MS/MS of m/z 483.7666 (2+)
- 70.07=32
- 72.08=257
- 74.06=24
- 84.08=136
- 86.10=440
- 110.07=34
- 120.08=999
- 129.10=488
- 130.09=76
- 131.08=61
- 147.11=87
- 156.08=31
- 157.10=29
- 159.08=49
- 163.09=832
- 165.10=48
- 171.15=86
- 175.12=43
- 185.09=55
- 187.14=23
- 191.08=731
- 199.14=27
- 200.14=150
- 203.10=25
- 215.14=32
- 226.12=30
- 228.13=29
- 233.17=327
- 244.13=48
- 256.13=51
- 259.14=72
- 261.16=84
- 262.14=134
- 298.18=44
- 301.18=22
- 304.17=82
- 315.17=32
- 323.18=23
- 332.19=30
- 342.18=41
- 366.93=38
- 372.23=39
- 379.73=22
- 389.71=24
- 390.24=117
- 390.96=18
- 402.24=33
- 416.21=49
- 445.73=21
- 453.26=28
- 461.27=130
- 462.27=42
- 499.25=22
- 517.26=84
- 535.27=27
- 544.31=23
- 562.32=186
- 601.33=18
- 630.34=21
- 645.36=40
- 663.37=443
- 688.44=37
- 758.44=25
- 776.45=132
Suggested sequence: [Carbamyl]-FLTTAKDK
Confidence in the match: firm, 99%
Elemental formula: C43H71N11O14
Species: Homo sapiens
Identified fragments: 147.11 is y1; 262.14 is y2; 390.24 is y3; 461.27 is y4; 562.32 is y5; 663.37 is y6; 332.19 is y6++; 776.45 is y7; 191.08 is b1; 304.17 is b2; 129.10 is y1-H2O; 130.09 is y1-NH3; 244.13 is y2-H2O; 372.23 is y3-H2O; 544.31 is y5-H2O; 645.36 is y6-H2O; 323.18 is y6-H2O++; 758.44 is y7-H2O; 379.73 is y7-H2O++; 163.09 is a1; 185.09 is int(TT-H2O); 187.14 is int(LT-CO); 200.14 is int(AK); 203.10 is int(TT); 215.14 is int(LT); 315.17 is int(AKD); 402.24 is int(TTAK); 416.21 is int(TAKD); 74.06 is imm. T; 84.08 is imm. K-NH3; 86.10 is imm. L/I; 120.08 is imm. F

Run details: Sampled organism(s): Homo sapiens. For digestion, trypsin was used. Acquired with HCD fragmentation.